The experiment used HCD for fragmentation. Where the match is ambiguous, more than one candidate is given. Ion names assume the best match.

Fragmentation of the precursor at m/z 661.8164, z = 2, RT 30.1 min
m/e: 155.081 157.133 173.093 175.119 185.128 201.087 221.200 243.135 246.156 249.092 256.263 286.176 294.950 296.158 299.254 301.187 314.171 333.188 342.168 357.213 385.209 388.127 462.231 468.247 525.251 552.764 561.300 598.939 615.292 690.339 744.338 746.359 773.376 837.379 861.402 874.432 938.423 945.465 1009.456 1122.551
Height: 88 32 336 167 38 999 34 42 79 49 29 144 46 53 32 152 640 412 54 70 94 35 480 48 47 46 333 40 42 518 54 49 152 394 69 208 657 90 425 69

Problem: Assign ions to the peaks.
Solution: y1 = 175.119; y2 = 246.156; y3 = 333.188; y4 = 462.231; y5 = 561.300; y6 = 690.339; y7 = 837.379; y8 = 938.423; y9 = 1009.456; y10 = 1122.551; b2 = 201.087; b3 = 314.171; b4 = 385.209; b8 = 861.402; y7-CH4SO = 773.376; y8-CH4SO = 874.432; y9-CH4SO = 945.465; b3-H2O = 296.158; b5-H2O = 468.247; a2 = 173.093; a3 = 286.176; a4 = 357.213; int. LA-CO = 157.133; int. LA = 185.128; int. EL = 243.135; int. TM[+15.9949] = 249.092

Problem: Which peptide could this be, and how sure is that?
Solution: AELATM[+15.9949]EVESAR (99%)

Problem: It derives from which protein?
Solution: Sorting nexin-15 (SNX15, Q9NRS6), residues 232 to 243.

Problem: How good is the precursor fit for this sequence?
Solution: -0.1 ppm, based on a calculated m/z of 661.8165.